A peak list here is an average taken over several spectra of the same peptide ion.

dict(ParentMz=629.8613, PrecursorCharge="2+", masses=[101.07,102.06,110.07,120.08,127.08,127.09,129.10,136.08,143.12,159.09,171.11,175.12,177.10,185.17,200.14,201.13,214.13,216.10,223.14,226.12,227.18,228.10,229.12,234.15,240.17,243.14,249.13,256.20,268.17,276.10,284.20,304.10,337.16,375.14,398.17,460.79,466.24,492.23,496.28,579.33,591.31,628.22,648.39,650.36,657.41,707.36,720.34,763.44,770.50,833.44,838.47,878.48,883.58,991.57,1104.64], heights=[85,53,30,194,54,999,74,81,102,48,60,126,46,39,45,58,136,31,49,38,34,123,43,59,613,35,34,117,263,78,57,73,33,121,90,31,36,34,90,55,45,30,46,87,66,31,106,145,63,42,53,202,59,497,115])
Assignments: 175.12 is y1 +R, 466.24 is y3 +QY, 579.33 is y4 +L, 650.36 is y5 +A, 763.44 is y6 +I, 878.48 is y7 +D, 991.57 is y8 +L, 1104.64 is y9 +I, 268.17 is b2 +[+57.0215]-PI, 496.28 is b4 +LD, 127.09 is a1, 240.17 is a2, 201.13 is int(LD-CO), 227.18 is int(IL), 229.12 is int(LD), 101.07 is immonium Q, 136.08 is immonium Y
Proposed peptides:
1) [+57.0215]-PILDIALQYR 0.99
Monoisotopic mass: 1257.7081 Da
Organism: Escherichia coli
Order taken from the database: Q8-Y9

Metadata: The origin of the sample is Escherichia coli. Fragmentation technique: HCD.